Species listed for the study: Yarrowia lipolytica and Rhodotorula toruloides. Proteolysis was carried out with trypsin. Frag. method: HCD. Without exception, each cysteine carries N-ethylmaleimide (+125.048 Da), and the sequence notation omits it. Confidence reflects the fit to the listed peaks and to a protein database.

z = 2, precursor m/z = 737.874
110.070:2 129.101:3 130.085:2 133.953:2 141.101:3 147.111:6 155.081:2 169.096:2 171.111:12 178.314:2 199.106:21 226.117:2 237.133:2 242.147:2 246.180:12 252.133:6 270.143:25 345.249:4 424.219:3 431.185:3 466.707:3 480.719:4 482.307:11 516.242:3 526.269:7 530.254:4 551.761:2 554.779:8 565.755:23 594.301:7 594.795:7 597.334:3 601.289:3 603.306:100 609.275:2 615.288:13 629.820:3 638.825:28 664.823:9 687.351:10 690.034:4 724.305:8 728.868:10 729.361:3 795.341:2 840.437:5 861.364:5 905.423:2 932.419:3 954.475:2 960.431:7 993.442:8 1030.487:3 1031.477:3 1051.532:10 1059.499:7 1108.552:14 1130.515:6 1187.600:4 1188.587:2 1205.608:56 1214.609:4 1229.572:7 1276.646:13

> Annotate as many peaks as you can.
603.306 y11²⁺; 1205.608 y11; 638.825 y12²⁺; 270.143 b3; 565.755 b11²⁺; 199.106 b2; 1108.552 y10; 1276.646 y12; 615.288 b12²⁺; 246.180 y2; 171.111 a2; 482.307 y4; 728.868 p-H2O²⁺; 687.351 y13²⁺; 1051.532 y9; 664.823 b13²⁺; 554.779 y10²⁺; 993.442 b10; 526.269 y9²⁺; 594.301 y11-H2O²⁺; 594.795 y11-NH3²⁺; 1229.572 b12; 147.111 y1; 252.133 b3-H2O; 840.437 y7; 1187.600 y11-H2O; 345.249 y3; 729.361 p-NH3²⁺; 141.101 int PA-CO; 597.334 y5; 629.820 y12-H2O²⁺; 424.219 b5; 129.101 y1-H2O; 110.070 imm. H; 237.133 int HV; 169.096 int PA; 155.081 int PG; 954.475 y8; 609.275 int PGPNGW; 242.147 a3; 130.085 y1-NH3; 1188.587 y11-NH3; 226.117 int APG

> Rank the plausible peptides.
TPAPGPNGWDHVVK
Confidence in the match: near certain

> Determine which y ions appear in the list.
y1, y2, y3, y4, y5, y7, y8, y9, y10, y11, y12 and y13.